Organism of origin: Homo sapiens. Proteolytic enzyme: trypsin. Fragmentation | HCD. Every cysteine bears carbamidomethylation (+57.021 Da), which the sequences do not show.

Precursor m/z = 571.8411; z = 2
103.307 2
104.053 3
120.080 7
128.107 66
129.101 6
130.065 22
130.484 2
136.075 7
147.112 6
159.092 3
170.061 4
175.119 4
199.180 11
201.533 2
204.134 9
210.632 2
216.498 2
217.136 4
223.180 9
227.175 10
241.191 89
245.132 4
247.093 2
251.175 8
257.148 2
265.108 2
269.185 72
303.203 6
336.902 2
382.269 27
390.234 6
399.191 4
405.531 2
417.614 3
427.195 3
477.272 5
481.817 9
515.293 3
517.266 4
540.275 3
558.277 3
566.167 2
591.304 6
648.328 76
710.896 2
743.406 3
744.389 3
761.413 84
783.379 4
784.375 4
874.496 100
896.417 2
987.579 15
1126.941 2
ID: (ac)-LLIIGNSSVGK, 0.35 or (ac)-LLLIGNSSVGK, 0.30 or (ac)-ILIIGNSSVGK, 0.30
These differ only by I and L, which have the same mass.
Neutral mass: 1141.668 Da
Matched peaks (first sequence):
ion	m/z
a(1)	128.11
y(1)-H2O	129.10
y(1)	147.11
internal-LI-CO	199.18
y(2)	204.13
internal-LI	227.18
a(2)	241.19
b(2)-H2O	251.18
b(2)	269.19
y(3)	303.20
b(3)	382.27
y(4)	390.23
y(6)	591.30
y(7)	648.33
y(8)-H2O	743.41
y(8)-NH3	744.39
y(8)	761.41
y(9)	874.50
y(10)	987.58